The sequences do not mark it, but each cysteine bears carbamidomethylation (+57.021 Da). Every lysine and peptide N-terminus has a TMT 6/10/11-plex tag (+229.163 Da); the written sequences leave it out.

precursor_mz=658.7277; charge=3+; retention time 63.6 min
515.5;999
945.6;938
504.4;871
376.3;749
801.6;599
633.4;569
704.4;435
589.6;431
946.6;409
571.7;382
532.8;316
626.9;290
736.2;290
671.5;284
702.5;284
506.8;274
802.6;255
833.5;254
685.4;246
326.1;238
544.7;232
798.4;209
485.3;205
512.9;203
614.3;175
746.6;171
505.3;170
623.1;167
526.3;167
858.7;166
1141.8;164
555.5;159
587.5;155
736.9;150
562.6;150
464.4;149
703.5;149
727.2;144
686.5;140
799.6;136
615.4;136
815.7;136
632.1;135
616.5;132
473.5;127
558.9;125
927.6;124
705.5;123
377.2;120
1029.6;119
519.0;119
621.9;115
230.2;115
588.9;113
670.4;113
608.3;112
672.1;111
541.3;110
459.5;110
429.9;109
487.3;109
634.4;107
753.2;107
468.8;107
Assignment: IVLFVGSPVEAEQK (0.99)
Mods: only the fixed ones | Molecular formula: C86[13C]8H154N18[15N]2O25 | Monoisotopic mass: 1973.1603 Da | Backbone bonds with an ion: 10 of 13 | Protein: 26S proteasome regulatory subunit RPN10 (PCAL00307_LOCUS14392, A0A7S4A015) | Species: Pelagomonas calceolata | Measured neutral mass: 1973.161 Da | Residues the ladder does not order: I1-L3, P8-V9
Identified fragments: 376.3 y1, 504.4 y2, 633.4 y3, 704.4 y4, 833.5 y5, 1029.6 y7, 515.5 y7(2+), 558.9 y8(2+), 587.5 y9(2+), 555.5 b3, 702.5 b4, 801.6 b5, 858.7 b6, 945.6 b7, 473.5 b7(2+), 1141.8 b9, 571.7 b9(2+), 671.5 b11(2+), 736.2 b12(2+), 487.3 y2-17, 927.6 b7-18, 464.4 b7-18(2+), 512.9 b8-18(2+), 562.6 b9-18(2+), 626.9 b10-18(2+), 377.2 y1 iso1, 505.3 y2 iso1, 634.4 y3 iso1, 703.5 b4 iso1, 705.5 y4 iso1, 802.6 b5 iso1, 946.6 b7 iso1

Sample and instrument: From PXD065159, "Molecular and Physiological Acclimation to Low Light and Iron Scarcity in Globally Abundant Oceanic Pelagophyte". The sample analysed here came from Pelagomonas calceolata. Conditions of this sample: strain: CCMP1756; material: cells; medium: Aquil synthetic seawater; mixed conditions: iron replete, deplete and resupply at high and low light, day and night, plus pooled reference; fraction: 9. The digestion used trypsin. Fragmentation by CID; spectra measured on LTQ Orbitrap Velos. Fragment tolerance: 0.5 m/z.